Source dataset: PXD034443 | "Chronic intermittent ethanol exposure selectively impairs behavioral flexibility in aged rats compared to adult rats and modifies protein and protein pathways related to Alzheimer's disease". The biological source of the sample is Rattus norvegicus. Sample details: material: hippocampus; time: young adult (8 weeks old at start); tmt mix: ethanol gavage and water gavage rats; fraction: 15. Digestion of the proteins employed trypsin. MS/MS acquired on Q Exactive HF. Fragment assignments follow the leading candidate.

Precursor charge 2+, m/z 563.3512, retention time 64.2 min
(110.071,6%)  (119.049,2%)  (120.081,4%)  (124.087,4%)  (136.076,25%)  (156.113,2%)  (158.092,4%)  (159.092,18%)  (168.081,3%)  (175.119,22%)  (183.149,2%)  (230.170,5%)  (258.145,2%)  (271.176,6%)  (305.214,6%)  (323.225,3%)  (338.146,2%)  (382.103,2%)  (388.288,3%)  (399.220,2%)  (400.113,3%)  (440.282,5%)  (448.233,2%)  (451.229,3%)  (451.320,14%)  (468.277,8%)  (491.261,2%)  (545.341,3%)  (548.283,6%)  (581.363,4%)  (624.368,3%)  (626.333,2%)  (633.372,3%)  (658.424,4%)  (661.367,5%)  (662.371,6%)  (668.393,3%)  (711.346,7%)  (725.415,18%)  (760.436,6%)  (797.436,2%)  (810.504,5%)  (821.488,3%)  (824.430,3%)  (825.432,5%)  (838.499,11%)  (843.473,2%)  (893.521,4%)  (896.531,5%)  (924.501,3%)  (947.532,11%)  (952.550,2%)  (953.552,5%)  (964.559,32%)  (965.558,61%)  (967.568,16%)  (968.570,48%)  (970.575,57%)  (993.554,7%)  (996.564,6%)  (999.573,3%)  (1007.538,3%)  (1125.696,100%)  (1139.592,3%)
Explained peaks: y1 +R = 175.119 | y5 = 545.341 | y6 +I = 658.424 | b1 +[TMTpro]-Y = 468.277 | b2 +I = 581.363 | b3 +S = 668.393 | b4 +G = 725.415 | b5 +I = 838.499 | y1-NH3 = 158.092 | y2-NH3 = 271.176 | a1 = 440.282 | a5 = 810.504 | parent = 1125.696 | imm Y = 136.076 | cleaved tag = 305.214
Possible peptides: {"[TMTpro]-YISGILR": "toss-up", "[TMTpro]-YISGLLR": "toss-up"}